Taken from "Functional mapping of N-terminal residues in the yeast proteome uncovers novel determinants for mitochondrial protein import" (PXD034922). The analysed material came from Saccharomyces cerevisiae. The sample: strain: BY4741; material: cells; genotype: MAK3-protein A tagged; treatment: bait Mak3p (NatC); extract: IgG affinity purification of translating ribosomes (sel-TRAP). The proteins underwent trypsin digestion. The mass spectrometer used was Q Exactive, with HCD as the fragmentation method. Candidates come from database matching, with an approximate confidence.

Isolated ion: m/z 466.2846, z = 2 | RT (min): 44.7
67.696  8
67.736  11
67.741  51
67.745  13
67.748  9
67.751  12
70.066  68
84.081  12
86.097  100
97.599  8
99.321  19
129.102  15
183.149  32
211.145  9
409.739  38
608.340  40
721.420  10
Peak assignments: 608.340 -> y5 | 721.420 -> y6 | 409.739 -> y7++ | 211.145 -> b2 | 129.102 -> y1-H2O | 183.149 -> a2 | 70.066 -> Imm-P | 84.081 -> Imm-K-NH3 | 86.097 -> Imm-L/I
Candidates:
#1 IPIFNSLK: 90%
Modified residues: none
Theoretical neutral mass: 930.5539 Da
Precursor error: +0.9 ppm
Intensity explained: 71%
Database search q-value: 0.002
Protein match: Telomere length regulator protein RIF1 (RIF1, P29539)
Species: Saccharomyces cerevisiae
Measured neutral mass: 930.555 Da
Order taken from the database: F4-K8